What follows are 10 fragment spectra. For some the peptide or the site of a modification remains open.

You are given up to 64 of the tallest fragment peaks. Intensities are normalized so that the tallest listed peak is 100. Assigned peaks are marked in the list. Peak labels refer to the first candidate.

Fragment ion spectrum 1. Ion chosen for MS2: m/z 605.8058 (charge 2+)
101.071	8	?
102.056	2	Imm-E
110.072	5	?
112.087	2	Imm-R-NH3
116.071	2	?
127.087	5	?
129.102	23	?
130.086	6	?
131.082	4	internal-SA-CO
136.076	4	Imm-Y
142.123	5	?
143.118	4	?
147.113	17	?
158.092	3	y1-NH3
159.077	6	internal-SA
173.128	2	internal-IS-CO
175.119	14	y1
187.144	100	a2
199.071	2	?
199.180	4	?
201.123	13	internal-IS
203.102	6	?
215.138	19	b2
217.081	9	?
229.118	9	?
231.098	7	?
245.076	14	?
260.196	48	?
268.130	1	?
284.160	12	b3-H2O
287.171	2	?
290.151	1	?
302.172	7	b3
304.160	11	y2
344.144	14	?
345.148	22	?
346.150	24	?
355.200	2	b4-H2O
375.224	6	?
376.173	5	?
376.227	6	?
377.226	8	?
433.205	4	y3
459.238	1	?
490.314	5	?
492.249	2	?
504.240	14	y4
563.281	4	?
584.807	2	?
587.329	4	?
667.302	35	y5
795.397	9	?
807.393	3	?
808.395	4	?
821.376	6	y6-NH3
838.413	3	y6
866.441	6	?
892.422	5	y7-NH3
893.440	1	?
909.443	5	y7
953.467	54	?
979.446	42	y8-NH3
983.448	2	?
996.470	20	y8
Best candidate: TISAK[Carbamyl]YAEER - 0.90

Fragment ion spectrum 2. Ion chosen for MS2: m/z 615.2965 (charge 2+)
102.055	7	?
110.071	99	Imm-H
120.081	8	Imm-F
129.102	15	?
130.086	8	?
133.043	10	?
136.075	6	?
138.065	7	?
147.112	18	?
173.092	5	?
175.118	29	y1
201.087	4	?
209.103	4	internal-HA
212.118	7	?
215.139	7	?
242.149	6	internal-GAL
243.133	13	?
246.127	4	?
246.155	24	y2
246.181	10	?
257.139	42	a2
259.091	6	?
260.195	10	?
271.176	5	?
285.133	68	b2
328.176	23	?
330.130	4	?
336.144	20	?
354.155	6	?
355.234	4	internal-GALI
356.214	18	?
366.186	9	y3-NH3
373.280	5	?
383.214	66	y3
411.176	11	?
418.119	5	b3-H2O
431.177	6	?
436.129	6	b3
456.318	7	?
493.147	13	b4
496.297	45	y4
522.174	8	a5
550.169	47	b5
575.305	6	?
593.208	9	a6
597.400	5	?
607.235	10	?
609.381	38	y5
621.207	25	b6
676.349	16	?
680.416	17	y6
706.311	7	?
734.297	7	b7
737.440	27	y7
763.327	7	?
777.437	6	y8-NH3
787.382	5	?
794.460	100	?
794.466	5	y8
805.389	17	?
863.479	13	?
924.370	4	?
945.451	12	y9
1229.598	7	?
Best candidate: HFC[Trioxidation]GGALIHAR - 0.90

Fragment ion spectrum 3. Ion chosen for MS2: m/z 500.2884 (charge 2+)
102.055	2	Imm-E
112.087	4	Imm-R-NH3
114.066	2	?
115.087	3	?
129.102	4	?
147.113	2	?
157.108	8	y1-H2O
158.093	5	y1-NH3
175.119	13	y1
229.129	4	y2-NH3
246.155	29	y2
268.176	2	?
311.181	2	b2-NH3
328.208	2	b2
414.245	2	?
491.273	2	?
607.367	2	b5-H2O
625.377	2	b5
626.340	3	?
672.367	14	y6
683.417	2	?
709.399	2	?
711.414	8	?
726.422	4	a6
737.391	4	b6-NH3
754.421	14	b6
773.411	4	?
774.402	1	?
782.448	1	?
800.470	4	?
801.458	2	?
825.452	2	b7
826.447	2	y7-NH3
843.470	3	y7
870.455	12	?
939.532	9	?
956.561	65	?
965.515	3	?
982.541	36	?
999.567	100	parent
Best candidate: RK[Carbamyl]PVTEAR - 0.80; or [Carbamyl]-RKPVTEAR - 0.10
The doubt is over which residue is modified.

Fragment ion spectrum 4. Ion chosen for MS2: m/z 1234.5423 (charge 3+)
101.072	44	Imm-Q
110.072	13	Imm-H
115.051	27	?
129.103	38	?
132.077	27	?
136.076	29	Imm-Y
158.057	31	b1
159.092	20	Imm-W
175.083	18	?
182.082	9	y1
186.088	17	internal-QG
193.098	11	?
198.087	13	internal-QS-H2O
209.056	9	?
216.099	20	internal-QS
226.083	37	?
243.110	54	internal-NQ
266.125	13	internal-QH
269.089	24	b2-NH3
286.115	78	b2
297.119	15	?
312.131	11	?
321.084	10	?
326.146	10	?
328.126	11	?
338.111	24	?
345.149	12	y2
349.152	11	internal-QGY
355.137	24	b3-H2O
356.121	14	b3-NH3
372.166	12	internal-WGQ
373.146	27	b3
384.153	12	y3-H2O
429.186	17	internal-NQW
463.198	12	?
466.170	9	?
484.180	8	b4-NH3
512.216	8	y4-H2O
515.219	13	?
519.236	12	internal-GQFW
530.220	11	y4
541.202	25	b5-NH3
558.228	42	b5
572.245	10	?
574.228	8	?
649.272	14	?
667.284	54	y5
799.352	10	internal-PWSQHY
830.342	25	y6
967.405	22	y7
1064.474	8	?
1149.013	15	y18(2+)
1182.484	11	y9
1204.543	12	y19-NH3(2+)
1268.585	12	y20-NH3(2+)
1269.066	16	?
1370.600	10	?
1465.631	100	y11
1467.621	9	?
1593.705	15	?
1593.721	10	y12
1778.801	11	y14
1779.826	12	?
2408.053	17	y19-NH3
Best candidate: [Carbamyl]-NQSQGYNQWQQGQFWGQKPWSQHYHQGYY - 0.85

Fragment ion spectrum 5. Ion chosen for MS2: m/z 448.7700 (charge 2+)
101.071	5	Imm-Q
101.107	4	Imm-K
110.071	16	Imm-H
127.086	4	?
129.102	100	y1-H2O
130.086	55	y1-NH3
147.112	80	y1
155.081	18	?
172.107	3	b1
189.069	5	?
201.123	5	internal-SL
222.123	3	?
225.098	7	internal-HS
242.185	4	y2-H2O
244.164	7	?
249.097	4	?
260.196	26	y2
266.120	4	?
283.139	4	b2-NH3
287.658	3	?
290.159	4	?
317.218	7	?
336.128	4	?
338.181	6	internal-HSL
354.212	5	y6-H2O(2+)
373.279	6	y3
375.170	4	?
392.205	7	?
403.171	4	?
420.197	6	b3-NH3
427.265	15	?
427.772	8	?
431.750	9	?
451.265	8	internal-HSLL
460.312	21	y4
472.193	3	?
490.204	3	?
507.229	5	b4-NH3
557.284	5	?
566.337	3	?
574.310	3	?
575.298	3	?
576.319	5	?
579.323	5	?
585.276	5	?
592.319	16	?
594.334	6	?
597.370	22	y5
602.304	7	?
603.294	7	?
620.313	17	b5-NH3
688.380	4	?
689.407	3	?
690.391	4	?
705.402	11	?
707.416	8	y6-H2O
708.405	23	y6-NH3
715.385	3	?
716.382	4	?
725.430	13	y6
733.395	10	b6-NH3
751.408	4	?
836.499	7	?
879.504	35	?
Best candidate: [Carbamyl]-KQHSLLK - 0.90

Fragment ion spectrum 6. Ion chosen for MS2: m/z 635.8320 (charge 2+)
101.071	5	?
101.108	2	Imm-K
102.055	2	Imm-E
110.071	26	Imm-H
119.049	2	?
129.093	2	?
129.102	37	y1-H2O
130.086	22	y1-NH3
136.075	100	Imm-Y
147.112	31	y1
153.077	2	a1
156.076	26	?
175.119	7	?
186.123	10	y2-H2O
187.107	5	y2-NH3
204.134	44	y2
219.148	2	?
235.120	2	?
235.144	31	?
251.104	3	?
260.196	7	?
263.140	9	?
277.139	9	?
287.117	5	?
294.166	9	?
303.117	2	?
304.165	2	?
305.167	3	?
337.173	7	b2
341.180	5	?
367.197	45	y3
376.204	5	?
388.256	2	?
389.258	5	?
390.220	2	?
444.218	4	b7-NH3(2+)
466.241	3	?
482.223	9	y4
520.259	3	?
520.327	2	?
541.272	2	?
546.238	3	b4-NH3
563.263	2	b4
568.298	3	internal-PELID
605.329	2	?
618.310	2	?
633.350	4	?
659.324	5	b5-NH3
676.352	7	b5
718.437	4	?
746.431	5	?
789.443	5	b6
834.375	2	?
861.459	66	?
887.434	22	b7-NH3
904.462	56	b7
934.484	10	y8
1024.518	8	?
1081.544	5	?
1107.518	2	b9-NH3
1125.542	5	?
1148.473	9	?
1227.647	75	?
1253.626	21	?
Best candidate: [Carbamyl]-HRPELIDYGK - 0.80

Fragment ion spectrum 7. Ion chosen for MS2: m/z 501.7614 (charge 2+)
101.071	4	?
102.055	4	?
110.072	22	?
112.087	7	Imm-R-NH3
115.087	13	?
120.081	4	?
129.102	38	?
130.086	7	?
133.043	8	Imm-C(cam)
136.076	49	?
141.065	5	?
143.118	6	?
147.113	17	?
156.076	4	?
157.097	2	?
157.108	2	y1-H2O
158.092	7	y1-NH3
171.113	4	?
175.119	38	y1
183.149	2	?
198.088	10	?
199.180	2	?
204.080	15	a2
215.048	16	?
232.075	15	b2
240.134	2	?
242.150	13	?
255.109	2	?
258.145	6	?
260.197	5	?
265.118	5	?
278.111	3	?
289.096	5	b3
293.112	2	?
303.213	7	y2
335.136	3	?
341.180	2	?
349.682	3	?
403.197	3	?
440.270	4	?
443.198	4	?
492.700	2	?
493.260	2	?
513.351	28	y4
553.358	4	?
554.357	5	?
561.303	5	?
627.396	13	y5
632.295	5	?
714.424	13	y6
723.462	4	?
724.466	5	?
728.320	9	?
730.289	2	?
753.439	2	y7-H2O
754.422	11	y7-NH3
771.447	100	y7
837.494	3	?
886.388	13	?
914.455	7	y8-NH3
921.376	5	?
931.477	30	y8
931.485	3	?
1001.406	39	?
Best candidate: AC[Carbamidomethyl]GSNPLKR - 0.99

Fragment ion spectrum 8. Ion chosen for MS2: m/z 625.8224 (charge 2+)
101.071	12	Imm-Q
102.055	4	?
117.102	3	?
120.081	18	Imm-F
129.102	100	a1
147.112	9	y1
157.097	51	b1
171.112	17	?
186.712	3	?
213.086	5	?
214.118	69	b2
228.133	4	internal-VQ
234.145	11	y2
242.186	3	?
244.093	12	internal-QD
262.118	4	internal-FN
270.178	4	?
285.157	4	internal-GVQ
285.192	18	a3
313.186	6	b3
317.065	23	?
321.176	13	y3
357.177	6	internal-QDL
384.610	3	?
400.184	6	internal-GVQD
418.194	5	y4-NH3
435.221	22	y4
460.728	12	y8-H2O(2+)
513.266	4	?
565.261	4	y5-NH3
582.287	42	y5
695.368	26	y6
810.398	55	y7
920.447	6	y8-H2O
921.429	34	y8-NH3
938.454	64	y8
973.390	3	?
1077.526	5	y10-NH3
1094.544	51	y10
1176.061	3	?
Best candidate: [Carbamyl]-LGVQDLFNSSK - 0.85

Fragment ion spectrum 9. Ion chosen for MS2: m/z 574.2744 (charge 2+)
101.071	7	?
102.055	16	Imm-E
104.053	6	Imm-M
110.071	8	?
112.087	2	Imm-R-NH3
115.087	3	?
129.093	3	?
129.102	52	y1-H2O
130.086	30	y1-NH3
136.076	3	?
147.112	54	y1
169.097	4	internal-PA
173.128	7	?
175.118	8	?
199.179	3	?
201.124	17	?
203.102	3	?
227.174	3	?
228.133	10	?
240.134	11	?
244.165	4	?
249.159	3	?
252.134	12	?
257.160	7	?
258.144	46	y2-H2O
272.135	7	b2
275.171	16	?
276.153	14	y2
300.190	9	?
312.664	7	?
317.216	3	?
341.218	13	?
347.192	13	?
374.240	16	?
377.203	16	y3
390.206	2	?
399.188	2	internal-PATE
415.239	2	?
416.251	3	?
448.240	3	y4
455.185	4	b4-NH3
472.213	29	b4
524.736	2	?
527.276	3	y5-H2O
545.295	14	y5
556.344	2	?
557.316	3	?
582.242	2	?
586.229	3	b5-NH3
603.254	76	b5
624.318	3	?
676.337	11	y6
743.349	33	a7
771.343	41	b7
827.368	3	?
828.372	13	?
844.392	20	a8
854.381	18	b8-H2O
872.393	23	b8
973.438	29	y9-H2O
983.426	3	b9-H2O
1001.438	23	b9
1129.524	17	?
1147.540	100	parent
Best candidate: RDAEMPATEK - 0.99

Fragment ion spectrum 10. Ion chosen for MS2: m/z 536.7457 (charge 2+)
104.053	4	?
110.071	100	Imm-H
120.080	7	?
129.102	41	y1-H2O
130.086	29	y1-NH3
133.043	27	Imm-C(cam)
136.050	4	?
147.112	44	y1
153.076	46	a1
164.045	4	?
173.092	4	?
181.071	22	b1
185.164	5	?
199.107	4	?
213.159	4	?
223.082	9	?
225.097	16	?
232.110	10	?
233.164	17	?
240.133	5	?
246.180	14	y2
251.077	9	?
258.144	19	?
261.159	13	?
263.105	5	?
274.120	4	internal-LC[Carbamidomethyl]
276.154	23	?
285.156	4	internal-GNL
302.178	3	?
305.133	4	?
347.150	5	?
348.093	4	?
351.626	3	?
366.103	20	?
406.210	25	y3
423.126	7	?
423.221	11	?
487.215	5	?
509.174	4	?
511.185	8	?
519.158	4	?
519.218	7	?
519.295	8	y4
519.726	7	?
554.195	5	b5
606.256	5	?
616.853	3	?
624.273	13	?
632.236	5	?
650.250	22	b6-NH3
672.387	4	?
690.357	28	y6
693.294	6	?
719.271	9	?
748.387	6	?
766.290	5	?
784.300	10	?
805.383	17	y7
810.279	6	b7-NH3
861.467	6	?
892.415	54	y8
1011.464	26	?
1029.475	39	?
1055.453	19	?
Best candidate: [Carbamyl]-HSDGNLC[Carbamidomethyl]VK - 0.90

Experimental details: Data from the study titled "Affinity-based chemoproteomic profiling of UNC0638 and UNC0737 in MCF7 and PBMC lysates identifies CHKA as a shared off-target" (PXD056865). In terms of species, the sample is from Homo sapiens. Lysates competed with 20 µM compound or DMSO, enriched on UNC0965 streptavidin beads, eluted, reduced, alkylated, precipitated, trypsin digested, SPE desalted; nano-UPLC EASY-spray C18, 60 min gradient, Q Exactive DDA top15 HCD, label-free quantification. Cleavage enzyme: trypsin. Tandem mass spectra were obtained on Q Exactive. Fragment m/z values are singly charged equivalents where a charge could be assigned, and as recorded otherwise.